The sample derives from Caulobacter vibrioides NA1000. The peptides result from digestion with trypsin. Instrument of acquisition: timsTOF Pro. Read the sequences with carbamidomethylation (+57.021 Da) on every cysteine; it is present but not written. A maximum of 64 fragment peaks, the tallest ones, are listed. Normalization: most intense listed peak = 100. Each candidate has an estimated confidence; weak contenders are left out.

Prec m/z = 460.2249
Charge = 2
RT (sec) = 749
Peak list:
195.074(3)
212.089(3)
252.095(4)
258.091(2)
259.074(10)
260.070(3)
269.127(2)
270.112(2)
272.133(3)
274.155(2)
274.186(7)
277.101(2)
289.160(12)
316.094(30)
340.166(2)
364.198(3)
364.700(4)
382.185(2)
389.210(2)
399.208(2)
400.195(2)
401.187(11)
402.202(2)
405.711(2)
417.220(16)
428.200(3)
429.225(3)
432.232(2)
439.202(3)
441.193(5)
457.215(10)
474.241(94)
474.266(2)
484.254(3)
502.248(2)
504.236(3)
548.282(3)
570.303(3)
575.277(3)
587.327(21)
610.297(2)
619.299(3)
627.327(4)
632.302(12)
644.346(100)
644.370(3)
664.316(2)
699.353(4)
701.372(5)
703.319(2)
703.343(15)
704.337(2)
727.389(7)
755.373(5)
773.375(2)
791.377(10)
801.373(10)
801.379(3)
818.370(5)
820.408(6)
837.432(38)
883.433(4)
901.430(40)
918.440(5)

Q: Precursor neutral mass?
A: (m/z − 1.00728) × 2 = 918.435 Da.

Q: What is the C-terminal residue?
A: Arginine (R).

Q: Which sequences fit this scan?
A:
* QM(+15.99)GLGQGGR, very high, 99%

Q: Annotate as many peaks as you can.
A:
m/z 258.09: b2-H2O
m/z 259.07: b2-NH3
m/z 272.13: y3-NH3
m/z 289.16: y3
m/z 316.09: b3-NH3
m/z 399.21: y4-H2O
m/z 400.20: y4-NH3
m/z 417.22: y4
m/z 428.20: b4-H2O
m/z 457.22: y5-NH3
m/z 474.24: y5
m/z 570.30: y6-NH3
m/z 587.33: y6
m/z 627.33: y7-NH3
m/z 644.35: y7
m/z 791.38: y8